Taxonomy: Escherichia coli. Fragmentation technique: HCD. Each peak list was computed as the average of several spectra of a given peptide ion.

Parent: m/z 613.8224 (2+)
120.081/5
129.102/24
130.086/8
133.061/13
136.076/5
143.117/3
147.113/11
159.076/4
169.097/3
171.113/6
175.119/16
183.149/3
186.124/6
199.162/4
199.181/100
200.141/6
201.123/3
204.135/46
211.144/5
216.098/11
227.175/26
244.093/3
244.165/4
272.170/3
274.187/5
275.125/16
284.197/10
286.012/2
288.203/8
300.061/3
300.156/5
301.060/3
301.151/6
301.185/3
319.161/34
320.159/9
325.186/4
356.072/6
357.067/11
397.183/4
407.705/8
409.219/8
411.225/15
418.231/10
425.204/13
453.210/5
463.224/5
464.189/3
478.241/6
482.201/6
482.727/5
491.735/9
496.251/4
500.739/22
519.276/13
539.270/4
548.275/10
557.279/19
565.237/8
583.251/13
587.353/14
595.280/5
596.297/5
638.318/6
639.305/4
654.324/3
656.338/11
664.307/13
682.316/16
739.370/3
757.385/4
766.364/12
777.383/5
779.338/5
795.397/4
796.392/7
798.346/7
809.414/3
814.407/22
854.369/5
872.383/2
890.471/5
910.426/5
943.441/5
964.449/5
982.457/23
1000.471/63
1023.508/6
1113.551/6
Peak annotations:
147.113 → y1
204.135 → y2
319.161 → y3
418.231 → y4
519.276 → y5
656.338 → y6
757.385 → y7
814.407 → y8
407.705 → y8++
943.441 → y9
1000.471 → y10
500.739 → y10++
1113.551 → y11
557.279 → y11++
227.175 → b2
284.197 → b3
809.414 → b8
1023.508 → b10
129.102 → y1-H2O
130.086 → y1-NH3
186.124 → y2-H2O
301.151 → y3-H2O
638.318 → y6-H2O
639.305 → y6-NH3
320.159 → y6-NH3++
739.370 → y7-H2O
796.392 → y8-H2O
463.224 → y9-H2O++
982.457 → y10-H2O
491.735 → y10-H2O++
548.275 → y11-H2O++
890.471 → b9-H2O
199.181 → a2
143.117 → internal LG-CO
159.076 → internal GT
171.113 → internal LG
201.123 → internal TV
244.093 → internal GEG
300.156 → internal LGE
397.183 → internal GTHT
453.210 → internal HTVN(+0.98)
Matches:
1. LLGEGTHTVN(+0.98)GK (near certain, 99%)
Formula: C52H87N15O19
Calculated mass: 1225.6303 Da
Bonds covered: 11 of 11
Order taken from the database: none